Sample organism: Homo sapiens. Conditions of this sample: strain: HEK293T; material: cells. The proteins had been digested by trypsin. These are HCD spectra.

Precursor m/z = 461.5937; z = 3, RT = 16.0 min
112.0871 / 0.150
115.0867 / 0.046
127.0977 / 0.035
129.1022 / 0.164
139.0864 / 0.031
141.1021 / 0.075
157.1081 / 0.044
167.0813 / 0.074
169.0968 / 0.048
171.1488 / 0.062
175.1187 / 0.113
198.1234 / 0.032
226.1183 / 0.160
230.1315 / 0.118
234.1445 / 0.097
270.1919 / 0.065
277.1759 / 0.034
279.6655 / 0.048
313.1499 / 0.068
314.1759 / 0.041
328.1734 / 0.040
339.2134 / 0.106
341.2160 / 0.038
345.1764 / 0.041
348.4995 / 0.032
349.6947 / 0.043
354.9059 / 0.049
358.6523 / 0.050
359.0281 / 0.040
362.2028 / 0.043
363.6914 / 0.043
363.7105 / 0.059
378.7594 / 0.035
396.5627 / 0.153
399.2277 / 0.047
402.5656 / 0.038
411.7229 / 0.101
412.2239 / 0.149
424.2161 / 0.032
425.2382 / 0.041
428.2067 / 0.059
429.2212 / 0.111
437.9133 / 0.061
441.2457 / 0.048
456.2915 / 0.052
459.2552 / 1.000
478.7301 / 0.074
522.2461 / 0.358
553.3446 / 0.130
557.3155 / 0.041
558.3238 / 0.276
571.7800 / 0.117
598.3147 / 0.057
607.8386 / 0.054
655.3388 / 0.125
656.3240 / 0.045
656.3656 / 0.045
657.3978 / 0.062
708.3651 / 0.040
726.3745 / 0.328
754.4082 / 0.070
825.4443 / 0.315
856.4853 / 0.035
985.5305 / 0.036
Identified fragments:
234.1445	y2
362.2028	y3
459.2552	y4
230.1315	y4++
558.3238	y5
279.6655	y5++
657.3978	y6
856.4853	y9
985.5305	y10
557.3155	y11++
607.8386	y12++
656.3656	y13++
437.9133	y13+++
169.0968	b2
598.3147	b6
655.3388	b7
328.1734	b7++
726.3745	b8
363.6914	b8++
825.4443	b9
129.1022	y1-H2O
345.1764	y3-NH3
441.2457	y4-H2O
708.3651	b8-H2O
141.1021	a2
198.1234	int. PQ-CO
226.1183	int. PQ
313.1499	int. PQS
Proposed peptide: APTKEAGAVVPQSK
Reliability: 0.99
Matched intensity: 56%
Cleavages seen: 12 of 13
Species: Homo sapiens
Residues whose order the peaks leave open: S13-K14